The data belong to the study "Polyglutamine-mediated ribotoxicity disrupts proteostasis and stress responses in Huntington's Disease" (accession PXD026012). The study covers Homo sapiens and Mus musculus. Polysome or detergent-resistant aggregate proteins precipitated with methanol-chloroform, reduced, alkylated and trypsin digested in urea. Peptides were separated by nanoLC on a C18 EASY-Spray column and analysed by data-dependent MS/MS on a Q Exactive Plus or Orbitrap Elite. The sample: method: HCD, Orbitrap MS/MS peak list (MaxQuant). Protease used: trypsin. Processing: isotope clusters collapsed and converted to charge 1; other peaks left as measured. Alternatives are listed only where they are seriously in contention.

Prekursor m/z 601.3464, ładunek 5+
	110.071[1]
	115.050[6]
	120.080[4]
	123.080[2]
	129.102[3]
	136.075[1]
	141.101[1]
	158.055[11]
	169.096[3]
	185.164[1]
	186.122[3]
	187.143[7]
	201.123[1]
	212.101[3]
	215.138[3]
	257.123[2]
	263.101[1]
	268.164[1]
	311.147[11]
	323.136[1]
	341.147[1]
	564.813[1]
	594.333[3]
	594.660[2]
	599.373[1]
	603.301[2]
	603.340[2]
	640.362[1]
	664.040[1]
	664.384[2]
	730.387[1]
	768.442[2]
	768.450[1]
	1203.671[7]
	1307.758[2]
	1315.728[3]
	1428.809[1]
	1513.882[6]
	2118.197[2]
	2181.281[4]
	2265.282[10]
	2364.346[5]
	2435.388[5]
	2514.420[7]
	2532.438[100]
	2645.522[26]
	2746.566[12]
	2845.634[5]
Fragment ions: y6+ (768.44) | y9++ (564.81) | y16+++ (640.36) | y17+++ (664.04) | y18+ (2118.20) | y19+ (2265.28) | y20+ (2364.35) | y21+ (2435.39) | y22+ (2532.44) | y23+ (2645.52) | y24+ (2746.57) | y25+ (2845.63) | b1+ (158.06) | b2+ (257.12) | y1-H2O+ (129.10) | y22-H2O+ (2514.42) | b3-NH3+ (341.15) | internal-PA-CO (141.10) | internal-PA (169.10) | internal-TL-CO (187.14) | internal-VT (201.12) | internal-TL (215.14) | internal-PAV (268.16) | immonium H (110.07) | immonium F (120.08)
Peptide: (+43.01)-NVTLPAVFKAPIRPDIVNFVHTNLRK
Estimated probability: 85%
Calculated mass: 3001.6978 Da
Mass error: -0.7 ppm
Intensity explained: 77%
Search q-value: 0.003
Measured neutral mass: 3001.696 Da
Order not shown by the fragments: P11-V17, N18-V20, H21-K26